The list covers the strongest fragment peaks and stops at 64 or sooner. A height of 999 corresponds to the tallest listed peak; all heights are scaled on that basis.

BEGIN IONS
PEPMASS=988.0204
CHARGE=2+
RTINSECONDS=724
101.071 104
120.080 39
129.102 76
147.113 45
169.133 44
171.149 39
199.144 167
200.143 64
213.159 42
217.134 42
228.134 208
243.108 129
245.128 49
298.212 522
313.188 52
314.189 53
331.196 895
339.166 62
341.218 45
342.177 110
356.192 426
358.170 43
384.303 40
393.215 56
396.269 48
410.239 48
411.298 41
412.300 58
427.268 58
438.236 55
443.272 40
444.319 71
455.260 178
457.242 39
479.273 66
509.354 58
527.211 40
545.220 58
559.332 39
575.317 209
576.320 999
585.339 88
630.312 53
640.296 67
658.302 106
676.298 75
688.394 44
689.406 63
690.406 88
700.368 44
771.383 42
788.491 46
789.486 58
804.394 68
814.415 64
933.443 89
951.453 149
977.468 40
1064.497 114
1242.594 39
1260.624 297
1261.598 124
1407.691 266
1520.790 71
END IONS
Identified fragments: 147.113 y1 +K, 457.242 y3 +FY, 585.339 y4 +K, 700.368 y5 +D, 814.415 y6 +N, 977.468 y7 +Y, 1064.497 y8 +S, 1260.624 y10 +PV, 1407.691 y11 +F, 228.134 b2 +LN, 356.192 b3 +Q, 455.260 b4 +V, 129.102 y1-H2O, 339.166 b3-NH3, 438.236 b4-NH3, 427.268 a4, 341.218 QVI internal, 342.177 NQV internal, 358.170 NDK internal, 101.071 Imm-Q, 120.080 Imm-F
What it could be:
#1 LNQVIFPVSYNDKFYK: 99%
Modifications: none
Monoisotopic mass: 1974.0251 Da
Neutral mass: 1974.026 Da

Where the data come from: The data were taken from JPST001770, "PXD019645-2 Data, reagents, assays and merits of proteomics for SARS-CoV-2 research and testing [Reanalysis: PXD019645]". The enzyme used for digestion was trypsin. What were the spectra measured on? Orbitrap Fusion Lumos.